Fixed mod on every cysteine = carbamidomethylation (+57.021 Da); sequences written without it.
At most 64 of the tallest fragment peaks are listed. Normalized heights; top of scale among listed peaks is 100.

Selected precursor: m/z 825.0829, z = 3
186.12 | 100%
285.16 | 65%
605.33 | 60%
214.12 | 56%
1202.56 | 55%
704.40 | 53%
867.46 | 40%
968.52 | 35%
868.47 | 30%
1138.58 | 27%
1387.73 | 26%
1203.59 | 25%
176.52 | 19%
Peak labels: y7 605.33 | y8 704.40 | y9 867.46 | y10 968.52 | y12 1202.56 | b2 214.12 | b3 285.16 | y12-CH4SO 1138.58 | a2 186.12
Proposed peptide: NVALSPFSAEAALSM[+15.9949]TYVGAAGTTK, 0.90
Modified residues: oxidation on M15 | Theoretical neutral mass: 2472.2206 Da | Share of listed intensity explained: 83% | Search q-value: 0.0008 | Measured neutral mass: 2472.227 Da | Stretches of unproven order: N1-V2, L4-L13, S14-M15, G19-K25

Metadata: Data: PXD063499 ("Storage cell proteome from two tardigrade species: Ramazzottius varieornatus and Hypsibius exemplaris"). Species listed for the study: Ramazzottius varieornatus and Hypsibius exemplaris. Experimental condition: material: storage cells; treatment: starved 48 h. The protease here was trypsin. The fragmentation method was HCD, and the measurements were made on Orbitrap Exploris 480.